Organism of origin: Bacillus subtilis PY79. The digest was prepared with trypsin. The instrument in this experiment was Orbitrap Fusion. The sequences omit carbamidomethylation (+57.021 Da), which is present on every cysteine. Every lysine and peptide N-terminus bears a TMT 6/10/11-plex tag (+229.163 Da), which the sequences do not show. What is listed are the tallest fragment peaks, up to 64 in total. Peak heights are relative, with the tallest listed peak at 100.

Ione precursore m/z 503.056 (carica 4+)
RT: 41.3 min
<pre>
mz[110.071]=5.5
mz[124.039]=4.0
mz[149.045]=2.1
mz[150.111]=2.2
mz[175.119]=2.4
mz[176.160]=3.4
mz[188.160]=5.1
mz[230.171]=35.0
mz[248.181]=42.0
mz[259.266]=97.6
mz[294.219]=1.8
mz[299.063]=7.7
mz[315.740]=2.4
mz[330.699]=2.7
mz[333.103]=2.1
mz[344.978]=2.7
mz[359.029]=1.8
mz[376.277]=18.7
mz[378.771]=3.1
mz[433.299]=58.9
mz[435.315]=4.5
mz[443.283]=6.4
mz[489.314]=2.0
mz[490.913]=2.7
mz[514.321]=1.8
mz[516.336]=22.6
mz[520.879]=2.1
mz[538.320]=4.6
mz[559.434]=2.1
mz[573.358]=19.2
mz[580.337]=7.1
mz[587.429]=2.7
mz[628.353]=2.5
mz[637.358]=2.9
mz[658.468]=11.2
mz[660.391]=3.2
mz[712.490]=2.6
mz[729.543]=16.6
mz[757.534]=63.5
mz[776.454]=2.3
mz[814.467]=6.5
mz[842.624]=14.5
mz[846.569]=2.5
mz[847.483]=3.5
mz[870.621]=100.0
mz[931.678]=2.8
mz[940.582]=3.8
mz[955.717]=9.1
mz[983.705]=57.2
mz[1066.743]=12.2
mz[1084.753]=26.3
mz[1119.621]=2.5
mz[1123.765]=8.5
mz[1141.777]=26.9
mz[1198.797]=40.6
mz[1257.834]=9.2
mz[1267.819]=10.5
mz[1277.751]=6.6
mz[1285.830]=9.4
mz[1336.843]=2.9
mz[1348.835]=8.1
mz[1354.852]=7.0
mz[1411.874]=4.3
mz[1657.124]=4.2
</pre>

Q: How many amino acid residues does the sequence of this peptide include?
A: 14 residues long.

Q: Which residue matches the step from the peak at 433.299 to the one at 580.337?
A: Between the peaks lies a gap of 147.038, matching methionine (M) with oxidation, for which the residue mass is 147.035.

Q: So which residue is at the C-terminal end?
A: Lysine (K).

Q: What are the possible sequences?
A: KAVIITGGSSGM(ox)GK - near certain

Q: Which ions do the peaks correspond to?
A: 870.621: b4, 757.534: b3, 433.299: y2, 983.705: b5, 1198.797: b8, 230.171: intact tag, 1141.777: b7, 1084.753: b6, 516.336: y3-CH4SO, 573.358: y4-CH4SO, 376.277: y1, 729.543: a3, 842.624: a4, 1066.743: b6-H2O, 658.468: b2, 1267.819: b9-H2O, 1285.830: b9, 1257.834: a9, 955.717: a5, 1123.765: b7-H2O, 580.337: y3, 1354.852: b10-H2O, 1411.874: b11-H2O, 660.391: y5-CH4SO, 637.358: y4, 587.429: b1, 559.434: a1, 294.219: b1^2+

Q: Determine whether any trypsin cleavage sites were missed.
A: Missed after K1; count 1.

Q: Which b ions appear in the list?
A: b1, b2, b3, b4, b5, b6, b7, b8 and b9.